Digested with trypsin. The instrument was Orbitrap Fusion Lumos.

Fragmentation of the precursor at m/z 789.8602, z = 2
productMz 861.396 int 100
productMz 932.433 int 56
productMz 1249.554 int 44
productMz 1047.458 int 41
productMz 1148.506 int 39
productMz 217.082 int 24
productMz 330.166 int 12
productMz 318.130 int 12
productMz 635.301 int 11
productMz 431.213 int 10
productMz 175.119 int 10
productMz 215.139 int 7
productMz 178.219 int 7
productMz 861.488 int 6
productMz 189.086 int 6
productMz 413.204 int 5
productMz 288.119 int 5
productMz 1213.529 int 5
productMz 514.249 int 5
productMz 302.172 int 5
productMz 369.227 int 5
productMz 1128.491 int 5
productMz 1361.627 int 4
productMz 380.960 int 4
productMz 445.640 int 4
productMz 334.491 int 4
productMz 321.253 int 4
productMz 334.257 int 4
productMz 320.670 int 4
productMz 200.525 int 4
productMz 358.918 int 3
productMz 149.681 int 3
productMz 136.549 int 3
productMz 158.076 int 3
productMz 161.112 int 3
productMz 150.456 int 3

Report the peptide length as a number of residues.
It has 14 residues.

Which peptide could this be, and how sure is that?
TDITTDAPETTEER
Confidence: 0.99
Alternative assignments: nothing close

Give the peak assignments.
175.119 (y1+) | 635.301 (y5+) | 861.396 (y7+) | 932.433 (y8+) | 1047.458 (y9+) | 1148.506 (y10+) | 1249.554 (y11+) | 217.082 (b2+) | 330.166 (b3+) | 431.213 (b4+) | 413.204 (b4-H2O+) | 514.249 (b5-H2O+) | 189.086 (a2+) | 302.172 (a3+) | 215.139 (internal IT) | 288.119 (internal TDA) | 318.130 (internal TTD)

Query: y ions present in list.
y1, y5, y7, y8, y9, y10 and y11.

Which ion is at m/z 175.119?
m/z 175.119 is due to y1+, that is, the last residue (R), charge 1+.

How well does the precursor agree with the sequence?
Error in ppm: +0.1 (calculated m/z 789.8601).